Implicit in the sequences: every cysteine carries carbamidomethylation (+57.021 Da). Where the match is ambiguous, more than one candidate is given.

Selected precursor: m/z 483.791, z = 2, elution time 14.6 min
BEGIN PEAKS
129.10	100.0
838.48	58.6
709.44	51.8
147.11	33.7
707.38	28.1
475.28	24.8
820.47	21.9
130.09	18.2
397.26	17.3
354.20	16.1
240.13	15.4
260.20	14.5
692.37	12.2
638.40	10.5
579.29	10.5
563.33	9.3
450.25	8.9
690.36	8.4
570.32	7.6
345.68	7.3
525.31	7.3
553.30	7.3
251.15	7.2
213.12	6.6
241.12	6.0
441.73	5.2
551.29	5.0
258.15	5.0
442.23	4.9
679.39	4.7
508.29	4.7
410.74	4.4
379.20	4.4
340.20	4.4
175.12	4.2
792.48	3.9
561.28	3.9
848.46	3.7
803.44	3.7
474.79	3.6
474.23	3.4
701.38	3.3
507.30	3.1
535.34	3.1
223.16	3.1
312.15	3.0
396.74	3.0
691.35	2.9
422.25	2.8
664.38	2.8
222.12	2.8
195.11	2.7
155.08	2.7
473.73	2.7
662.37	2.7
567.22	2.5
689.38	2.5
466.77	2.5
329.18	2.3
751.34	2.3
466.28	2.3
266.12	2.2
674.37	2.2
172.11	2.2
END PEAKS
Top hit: KEALQHIK, 0.99
Mods: none
Explained intensity: 82%
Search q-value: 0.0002
From protein: Complement C3 (LOC127354389, A0A8C4HN87)
Organism: Dicentrarchus labrax
Fragment ions:
ion	m/z
y1-H2O	129.10
y1-NH3	130.09
y1	147.11
b4-NH3(2+)	213.12
internal HI-CO	223.16
b2-H2O	240.13
b2-NH3	241.12
internal HI	251.15
b2	258.15
y2	260.20
internal QH	266.12
b3-NH3	312.15
b3	329.18
b6-NH3(2+)	345.68
b6(2+)	354.20
y3	397.26
b7(2+)	410.74
internal EALQ	442.23
internal ALQH	450.25
parent-NH3(2+)	475.28
y4-H2O	507.30
y4-NH3	508.29
y4	525.31
b5-NH3	553.30
b5	570.32
y5	638.40
a6	679.39
b6-H2O	689.38
b6-NH3	690.36
b6	707.38
y6	709.44
a7	792.48
b7-NH3	803.44
b7	820.47
y7	838.48

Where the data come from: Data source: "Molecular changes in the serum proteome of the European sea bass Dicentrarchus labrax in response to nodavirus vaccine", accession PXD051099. The material is from Dicentrarchus labrax. Conditions of this sample: material: blood serum. For digestion, trypsin was used. Acquired on Orbitrap Exploris 480.